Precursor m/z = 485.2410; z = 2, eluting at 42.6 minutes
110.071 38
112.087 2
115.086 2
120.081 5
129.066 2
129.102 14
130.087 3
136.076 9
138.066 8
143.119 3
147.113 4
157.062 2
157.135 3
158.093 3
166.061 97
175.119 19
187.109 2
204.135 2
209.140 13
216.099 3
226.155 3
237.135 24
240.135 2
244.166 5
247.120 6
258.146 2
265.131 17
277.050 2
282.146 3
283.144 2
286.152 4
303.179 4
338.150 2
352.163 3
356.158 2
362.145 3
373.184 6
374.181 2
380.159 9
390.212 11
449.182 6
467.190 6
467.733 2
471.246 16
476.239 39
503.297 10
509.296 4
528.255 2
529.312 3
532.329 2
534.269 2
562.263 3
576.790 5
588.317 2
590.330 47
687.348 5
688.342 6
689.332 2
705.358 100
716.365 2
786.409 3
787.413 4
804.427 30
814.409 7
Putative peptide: [Formyl]-HVDSLSQR
How sure: 90%
Runners-up: none found
Precursor mass error: -0.1 ppm
Share of listed intensity explained: 77%
Bond coverage: 7 of 7
Order not shown by the fragments: none
Identified fragments: 110.071 imm. H, 112.087 imm. R-17, 138.066 a1, 158.093 y1-17, 166.061 b1, 175.119 y1, 216.099 int(SQ), 237.135 a2, 247.120 b2-18, 265.131 b2, 286.152 y2-17, 303.179 y2, 352.163 a3, 362.145 b3-18, 373.184 y3-17, 380.159 b3, 390.212 y3, 449.182 b4-18, 467.190 b4, 476.239 p-18^2, 503.297 y4, 562.263 b5-18, 590.330 y5, 687.348 y6-18, 705.358 y6, 786.409 y7-18, 804.427 y7

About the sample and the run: The biological source of the sample is Homo sapiens. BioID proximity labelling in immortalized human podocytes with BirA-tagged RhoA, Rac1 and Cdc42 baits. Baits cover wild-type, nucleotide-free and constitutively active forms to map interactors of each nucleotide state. Conditions of this sample: material: immortalized podocytes, streptavidin pulldown; treatment: BioID bait Cdc42; genotype: wild type. Cleaved with trypsin. Note that the instrument was Orbitrap Fusion.